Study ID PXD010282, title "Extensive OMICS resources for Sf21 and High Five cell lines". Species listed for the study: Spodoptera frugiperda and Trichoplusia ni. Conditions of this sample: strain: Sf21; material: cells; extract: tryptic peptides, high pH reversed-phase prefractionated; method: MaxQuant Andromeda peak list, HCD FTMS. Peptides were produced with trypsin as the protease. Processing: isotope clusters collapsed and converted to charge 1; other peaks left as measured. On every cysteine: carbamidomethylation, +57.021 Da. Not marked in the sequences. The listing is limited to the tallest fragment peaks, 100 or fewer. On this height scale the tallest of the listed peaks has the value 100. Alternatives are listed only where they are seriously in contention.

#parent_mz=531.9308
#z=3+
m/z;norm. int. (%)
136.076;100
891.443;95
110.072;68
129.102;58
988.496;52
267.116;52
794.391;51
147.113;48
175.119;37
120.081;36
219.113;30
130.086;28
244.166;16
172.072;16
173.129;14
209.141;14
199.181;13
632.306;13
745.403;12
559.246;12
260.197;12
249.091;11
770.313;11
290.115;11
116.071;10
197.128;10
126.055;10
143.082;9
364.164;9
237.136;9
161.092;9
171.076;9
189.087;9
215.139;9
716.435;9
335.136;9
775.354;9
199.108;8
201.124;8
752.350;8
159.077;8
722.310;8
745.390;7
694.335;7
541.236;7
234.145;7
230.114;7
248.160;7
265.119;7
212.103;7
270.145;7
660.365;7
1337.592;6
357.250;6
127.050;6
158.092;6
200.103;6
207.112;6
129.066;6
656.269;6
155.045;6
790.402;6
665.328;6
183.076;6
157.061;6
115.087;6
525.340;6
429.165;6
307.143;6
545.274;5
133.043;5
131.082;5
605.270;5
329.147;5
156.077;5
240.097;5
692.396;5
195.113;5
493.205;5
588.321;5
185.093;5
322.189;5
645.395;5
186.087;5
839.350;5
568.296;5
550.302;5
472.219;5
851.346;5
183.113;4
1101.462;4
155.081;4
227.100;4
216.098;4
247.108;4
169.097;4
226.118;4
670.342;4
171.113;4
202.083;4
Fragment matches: {"y1": 175.119, "y4": 568.296, "y6": 794.391, "y7": 891.443, "y8": 988.496, "b2": 172.072, "b3": 335.136, "b5": 493.205, "y1-NH3": 158.092, "b2-NH3": 155.045, "a3": 307.143, "H immonium": 110.072, "Y immonium": 136.076}
Candidate: GNYASIPPPEQHQR
Certainty: near certain, 99%
Mods: none
Elemental formula: C69H104N22O22
Calculated mass: 1592.7696 Da
Precursor error: +0.6 ppm
Bonds covered: 8 of 13
From protein: 5'-3' exoribonuclease (LOC118275454, A0A9R0EP69)
Species: Spodoptera frugiperda